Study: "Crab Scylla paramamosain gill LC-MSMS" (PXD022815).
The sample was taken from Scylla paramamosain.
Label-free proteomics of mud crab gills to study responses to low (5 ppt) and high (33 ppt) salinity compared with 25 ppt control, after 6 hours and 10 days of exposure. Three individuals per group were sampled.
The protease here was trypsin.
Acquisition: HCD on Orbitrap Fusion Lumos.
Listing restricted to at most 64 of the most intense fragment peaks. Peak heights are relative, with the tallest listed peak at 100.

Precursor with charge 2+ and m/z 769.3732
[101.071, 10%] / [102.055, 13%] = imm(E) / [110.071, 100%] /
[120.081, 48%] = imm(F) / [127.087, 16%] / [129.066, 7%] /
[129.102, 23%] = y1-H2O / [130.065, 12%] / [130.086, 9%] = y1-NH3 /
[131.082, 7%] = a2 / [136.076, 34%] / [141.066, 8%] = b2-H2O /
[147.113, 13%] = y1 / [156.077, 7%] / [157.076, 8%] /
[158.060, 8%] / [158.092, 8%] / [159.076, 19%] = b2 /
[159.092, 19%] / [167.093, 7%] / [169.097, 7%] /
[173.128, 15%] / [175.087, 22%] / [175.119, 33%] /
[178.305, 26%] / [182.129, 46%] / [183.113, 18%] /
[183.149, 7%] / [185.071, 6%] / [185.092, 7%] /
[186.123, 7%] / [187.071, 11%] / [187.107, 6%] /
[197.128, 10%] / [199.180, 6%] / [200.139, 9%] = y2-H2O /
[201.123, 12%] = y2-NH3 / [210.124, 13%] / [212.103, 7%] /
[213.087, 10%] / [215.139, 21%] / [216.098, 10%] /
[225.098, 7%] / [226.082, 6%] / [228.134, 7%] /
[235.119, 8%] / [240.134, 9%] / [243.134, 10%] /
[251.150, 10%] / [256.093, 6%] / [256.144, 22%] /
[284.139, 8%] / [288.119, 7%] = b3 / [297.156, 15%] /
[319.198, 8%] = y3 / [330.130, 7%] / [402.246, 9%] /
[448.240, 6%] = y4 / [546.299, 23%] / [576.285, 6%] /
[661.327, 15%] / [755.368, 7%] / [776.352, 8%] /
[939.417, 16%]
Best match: TGENVEEAFLETAK
Chance of being right: 0.90
Modified residues: none | Elemental formula: C66H104N16O26 | Theoretical neutral mass: 1536.7308 Da | Precursor mass error: +0.7 ppm | Intensity explained: 20% | Source protein: Ras-related protein Rab-14 (O3P69_015372, A0AAW0T4R7) | Order not shown by the fragments: T1-G2, N4-L10, T12-A13